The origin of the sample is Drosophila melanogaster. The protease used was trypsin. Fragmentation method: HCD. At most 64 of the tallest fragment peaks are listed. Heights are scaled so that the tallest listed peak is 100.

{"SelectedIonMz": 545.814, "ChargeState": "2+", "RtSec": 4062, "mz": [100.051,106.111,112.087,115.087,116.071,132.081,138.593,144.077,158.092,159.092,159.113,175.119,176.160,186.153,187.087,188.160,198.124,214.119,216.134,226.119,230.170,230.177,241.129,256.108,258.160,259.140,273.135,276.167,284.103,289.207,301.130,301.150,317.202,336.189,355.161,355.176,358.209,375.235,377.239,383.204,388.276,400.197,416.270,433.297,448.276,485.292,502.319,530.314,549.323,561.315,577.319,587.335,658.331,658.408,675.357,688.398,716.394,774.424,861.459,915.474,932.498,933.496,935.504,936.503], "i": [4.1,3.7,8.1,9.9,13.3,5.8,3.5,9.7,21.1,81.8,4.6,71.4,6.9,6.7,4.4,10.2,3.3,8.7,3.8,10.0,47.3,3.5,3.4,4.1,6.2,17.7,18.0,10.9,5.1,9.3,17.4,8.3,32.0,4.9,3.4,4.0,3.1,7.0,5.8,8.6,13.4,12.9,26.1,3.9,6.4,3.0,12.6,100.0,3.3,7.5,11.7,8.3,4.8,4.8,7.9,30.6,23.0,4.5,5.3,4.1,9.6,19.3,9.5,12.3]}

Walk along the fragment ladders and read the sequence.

Since the precursor at m/z 545.814 has charge 2+, its neutral mass is 1089.613 Da.

y ladder as read from the C-terminus, with water plus a proton (19.018) as the base:
y1 175.119: +156.101 = R
y2 276.167: +101.048 = T
y3 375.235: +99.068 = V
y4 561.315: +186.080 = W
y5 675.357: +114.042 = N
y6 774.424: +99.067 = V
Beyond the last y ion, up to the whole peptide (MH+): 316.20 = S with the terminal +229.16

b series, read from the N-terminus, beginning at a proton (1.007):
b1 317.202: +316.195 = S with the terminal +229.16
b2 416.270: +99.068 = V
b3 530.314: +114.044 = N
b4 716.394: +186.080 = W
Interval from the last b ion to the full peptide (MH+ less H2O): 356.22 = a gap (residues unknown)

The assignment is [TMT6plex]-SVNWVTR, and calculation gives its mass as 1089.613 Da.

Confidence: secure
Fragment matches: b3+ at 530.314; imm. W at 159.092; y1+ at 175.119; tag ion at 230.170; b1+ at 317.202; a4+ at 688.398; b2+ at 416.270; b4+ at 716.394; y1-NH3+ at 158.092; int. NW-CO at 273.135; y2-NH3+ at 259.140; int. NW at 301.130; a2+ at 388.276; int. VNW at 400.197; a3+ at 502.319; y2+ at 276.167; a1+ at 289.207; int. VN at 214.119; imm. R-NH3 at 112.087; y5+ at 675.357; y4+ at 561.315; y3+ at 375.235; y5-NH3+ at 658.331; y6+ at 774.424; y3-NH3+ at 358.209